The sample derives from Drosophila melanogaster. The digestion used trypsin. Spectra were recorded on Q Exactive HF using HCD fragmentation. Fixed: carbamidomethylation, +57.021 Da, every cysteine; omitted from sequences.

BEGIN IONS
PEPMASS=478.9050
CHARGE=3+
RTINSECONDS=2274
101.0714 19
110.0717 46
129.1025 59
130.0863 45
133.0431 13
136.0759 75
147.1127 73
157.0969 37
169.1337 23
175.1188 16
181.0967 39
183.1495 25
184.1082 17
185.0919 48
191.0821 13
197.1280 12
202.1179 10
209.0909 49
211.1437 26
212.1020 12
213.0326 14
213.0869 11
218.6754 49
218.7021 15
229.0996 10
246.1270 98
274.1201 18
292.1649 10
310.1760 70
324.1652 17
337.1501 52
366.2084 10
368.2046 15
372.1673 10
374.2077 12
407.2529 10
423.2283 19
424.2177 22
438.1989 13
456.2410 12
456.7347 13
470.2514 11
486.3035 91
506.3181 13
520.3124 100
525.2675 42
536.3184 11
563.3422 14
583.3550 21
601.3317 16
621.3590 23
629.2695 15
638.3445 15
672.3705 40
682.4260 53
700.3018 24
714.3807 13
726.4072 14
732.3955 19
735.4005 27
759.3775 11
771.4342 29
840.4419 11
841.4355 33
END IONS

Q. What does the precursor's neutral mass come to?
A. In daltons, 1433.693, from (m/z − 1.00728) × 3.

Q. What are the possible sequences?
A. YAHEQAPLTGGYK, probability 99%

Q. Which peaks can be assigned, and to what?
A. 136.08: imm. Y | 147.11: y1 | 310.18: y2 | 129.10: y1-H2O | 110.07: imm. H | 130.09: y1-NH3 | 525.27: y5 | 735.40: y7 | 700.30: b6 | 424.22: y4 | 101.07: imm. Q | 638.34: y6 | 629.27: b5 | 368.20: y7++ | 372.17: b3 | 292.16: y2-H2O
Looks chimeric with: RHIVGYNV/2 at m/z 479.27, with 407.25: b3 | 506.32: b4 | 563.34: b5 | 726.41: b6 | 840.44: b7